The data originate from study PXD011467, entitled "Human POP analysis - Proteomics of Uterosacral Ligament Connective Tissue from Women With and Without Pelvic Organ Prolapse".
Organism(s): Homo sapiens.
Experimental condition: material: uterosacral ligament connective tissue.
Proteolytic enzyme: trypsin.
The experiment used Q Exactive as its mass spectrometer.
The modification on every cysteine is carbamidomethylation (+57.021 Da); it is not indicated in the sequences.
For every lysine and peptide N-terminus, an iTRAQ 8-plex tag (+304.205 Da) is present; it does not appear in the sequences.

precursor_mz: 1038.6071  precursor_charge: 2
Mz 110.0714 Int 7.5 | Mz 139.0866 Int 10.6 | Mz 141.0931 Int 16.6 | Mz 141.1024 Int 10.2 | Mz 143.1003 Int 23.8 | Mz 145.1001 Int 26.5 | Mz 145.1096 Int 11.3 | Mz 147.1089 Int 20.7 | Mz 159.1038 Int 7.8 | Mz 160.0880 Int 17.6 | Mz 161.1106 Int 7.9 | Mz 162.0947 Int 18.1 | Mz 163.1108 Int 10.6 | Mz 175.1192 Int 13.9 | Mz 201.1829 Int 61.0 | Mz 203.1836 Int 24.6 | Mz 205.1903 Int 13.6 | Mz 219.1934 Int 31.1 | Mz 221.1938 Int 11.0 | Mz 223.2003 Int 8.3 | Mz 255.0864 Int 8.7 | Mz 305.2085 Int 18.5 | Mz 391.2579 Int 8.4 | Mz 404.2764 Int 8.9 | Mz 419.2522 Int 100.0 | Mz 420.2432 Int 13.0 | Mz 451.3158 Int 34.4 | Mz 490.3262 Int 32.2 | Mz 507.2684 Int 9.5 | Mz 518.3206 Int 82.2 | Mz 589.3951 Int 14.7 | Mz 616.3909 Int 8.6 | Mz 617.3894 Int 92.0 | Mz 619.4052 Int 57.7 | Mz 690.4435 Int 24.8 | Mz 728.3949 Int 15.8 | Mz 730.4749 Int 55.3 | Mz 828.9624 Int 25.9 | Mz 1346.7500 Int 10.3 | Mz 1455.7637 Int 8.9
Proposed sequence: NVVLPTETEVAPAK
Confidence: 0.99
Other possibilities: -
PTMs: only the fixed ones
Cleavages seen: 7 of 13
From protein: Microtubule-associated protein 4 (MAP4, P27816)
Organism: Homo sapiens
Order taken from the database: P5-V10, P12-A13
Fragment annotation: 305.2085 whole tag; 391.2579 a1; 419.2522 b1; 451.3158 y1; 490.3262 a2; 518.3206 b2; 589.3951 a3; 617.3894 b3; 619.4052 y3; 690.4435 y4; 730.4749 b4; 1346.7500 y10